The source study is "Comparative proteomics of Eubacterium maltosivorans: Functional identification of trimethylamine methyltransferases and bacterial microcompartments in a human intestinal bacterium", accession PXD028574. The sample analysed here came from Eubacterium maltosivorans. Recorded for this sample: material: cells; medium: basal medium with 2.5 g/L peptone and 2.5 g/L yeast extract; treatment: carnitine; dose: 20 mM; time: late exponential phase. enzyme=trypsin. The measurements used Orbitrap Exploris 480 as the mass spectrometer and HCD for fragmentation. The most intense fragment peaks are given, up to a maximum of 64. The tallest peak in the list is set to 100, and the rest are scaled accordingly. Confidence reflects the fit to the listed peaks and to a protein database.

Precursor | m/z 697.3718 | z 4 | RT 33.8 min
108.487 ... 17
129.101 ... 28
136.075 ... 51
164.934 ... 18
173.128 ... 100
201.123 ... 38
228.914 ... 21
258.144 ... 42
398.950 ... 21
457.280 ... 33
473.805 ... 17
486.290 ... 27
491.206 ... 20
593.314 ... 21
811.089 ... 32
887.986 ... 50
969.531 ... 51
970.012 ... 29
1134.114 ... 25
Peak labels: [(129.101, "y1-H2O"), (136.075, "Imm-Y"), (173.128, "a2"), (201.123, "b2"), (258.144, "b3"), (457.280, "y4"), (887.986, "y16(2+)"), (969.531, "y17(2+)"), (1134.114, "y20(2+)")]
Proposed peptide: SLGVYSEIYPHDITKAELEALPNVK
Certainty: probable, 90%
Also possible: n/a
PTMs: none | Formula: C127H200N30O40 | Precursor mass error: +1.5 ppm | Bond coverage: 6 of 24 | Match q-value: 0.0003 | Organism: Eubacterium maltosivorans | Measured neutral mass: 2785.458 Da | Order taken from the database: S1-L2, V4-Y5, S6-I8, P10-L21, P22-K25